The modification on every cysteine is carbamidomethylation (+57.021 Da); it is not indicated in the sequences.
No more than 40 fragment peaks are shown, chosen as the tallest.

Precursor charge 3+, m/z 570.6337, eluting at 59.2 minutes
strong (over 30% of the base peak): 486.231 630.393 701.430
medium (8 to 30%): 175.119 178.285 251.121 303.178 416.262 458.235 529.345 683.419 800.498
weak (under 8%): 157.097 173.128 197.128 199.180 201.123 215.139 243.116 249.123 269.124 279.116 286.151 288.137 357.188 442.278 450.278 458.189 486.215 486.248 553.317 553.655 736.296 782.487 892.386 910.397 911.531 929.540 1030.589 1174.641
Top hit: GVMFTGSTEVATLLQR
Conf.: 99%
Modified residues: none | Molecular formula: C74H124N20O24S | Monoisotopic mass: 1708.8818 Da | Precursor error: -1.5 ppm | Backbone bonds with an ion: 12 of 15 | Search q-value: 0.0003 | Precursor neutral mass: 1708.879 Da | Residues the ladder does not order: G1-V2, F4-T5, G6-S7
Interpreted peaks: {"157.097": "b2", "175.119": "y1", "197.128": "internal-TL-H2O", "215.139": "internal-TL", "249.123": "internal-FT", "251.121": "internal-MF-CO", "279.116": "internal-MF", "286.151": "y2-NH3", "288.137": "b3", "303.178": "y2", "416.262": "y3", "529.345": "y4", "630.393": "y5", "683.419": "y6-H2O", "701.430": "y6", "782.487": "y7-H2O", "800.498": "y7", "892.386": "b9-H2O", "910.397": "b9", "911.531": "y8-H2O", "929.540": "y8", "1030.589": "y9", "1174.641": "y11"}

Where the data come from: The sample material stems from Escherichia coli. Conditions of this sample: run type: fraction series; strain: K12; material: affinity pull-down eluate from cell lysate; genotype: SPA-tagged yacL; treatment: anti-FLAG pull-down, bait YacL; extract: sulfo-SDA crosslinked tryptic peptides, peptide size exclusion fraction; fraction: SEC fraction 08. The sample was digested using trypsin. Acquisition instrument: Orbitrap Fusion Lumos.